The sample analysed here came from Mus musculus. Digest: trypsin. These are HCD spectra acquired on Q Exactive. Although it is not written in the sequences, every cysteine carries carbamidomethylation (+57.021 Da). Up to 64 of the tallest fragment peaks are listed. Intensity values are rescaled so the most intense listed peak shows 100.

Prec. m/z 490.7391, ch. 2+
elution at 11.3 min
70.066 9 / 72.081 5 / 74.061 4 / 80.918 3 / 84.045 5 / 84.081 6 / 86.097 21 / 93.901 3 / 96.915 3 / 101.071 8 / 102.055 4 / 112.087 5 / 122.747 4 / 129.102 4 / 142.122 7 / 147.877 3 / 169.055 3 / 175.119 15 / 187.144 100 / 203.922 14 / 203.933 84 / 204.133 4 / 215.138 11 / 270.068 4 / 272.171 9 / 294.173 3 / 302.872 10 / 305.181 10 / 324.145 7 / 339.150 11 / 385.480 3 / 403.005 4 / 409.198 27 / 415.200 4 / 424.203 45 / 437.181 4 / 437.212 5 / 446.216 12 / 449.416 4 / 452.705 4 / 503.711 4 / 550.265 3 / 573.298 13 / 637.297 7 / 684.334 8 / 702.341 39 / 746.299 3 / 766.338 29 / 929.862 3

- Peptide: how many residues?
  Length: 8 residues.

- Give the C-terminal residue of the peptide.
  R (arginine).

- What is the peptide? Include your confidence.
  TIESLM(+15.99)DR (very high)

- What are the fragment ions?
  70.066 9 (none) / 72.081 5 (none) / 74.061 4 (a1) / 80.918 3 (none) / 84.045 5 (E-H2O immonium) / 84.081 6 (none) / 86.097 21 (L/I immonium) / 93.901 3 (none) / 96.915 3 (none) / 101.071 8 (none) / 102.055 4 (E immonium) / 112.087 5 (R-NH3 immonium) / 122.747 4 (none) / 129.102 4 (none) / 142.122 7 (none) / 147.877 3 (none) / 169.055 3 (none) / 175.119 15 (y1) / 187.144 100 (a2) / 203.922 14 (none) / 203.933 84 (none) / 204.133 4 (none) / 215.138 11 (b2) / 270.068 4 (none) / 272.171 9 (none) / 294.173 3 (none) / 302.872 10 (none) / 305.181 10 (none) / 324.145 7 (none) / 339.150 11 (none) / 385.480 3 (none) / 403.005 4 (none) / 409.198 27 (none) / 415.200 4 (none) / 424.203 45 (none) / 437.181 4 (y3) / 437.212 5 (none) / 446.216 12 (none) / 449.416 4 (none) / 452.705 4 (none) / 503.711 4 (none) / 550.265 3 (y4) / 573.298 13 (y5-CH4SO) / 637.297 7 (y5) / 684.334 8 (none) / 702.341 39 (y6-CH4SO) / 746.299 3 (none) / 766.338 29 (y6) / 929.862 3 (none)

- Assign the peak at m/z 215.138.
  At m/z 215.138 the ion is b2, which denotes the first 2 residues (TI), charge 1+.

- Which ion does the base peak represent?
  m/z 187.144 is identified as a2, representing the first 2 residues (TI), charge 1+, minus CO.

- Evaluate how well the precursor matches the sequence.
  The m/z calculates to 490.7395, so the error is -0.8 ppm.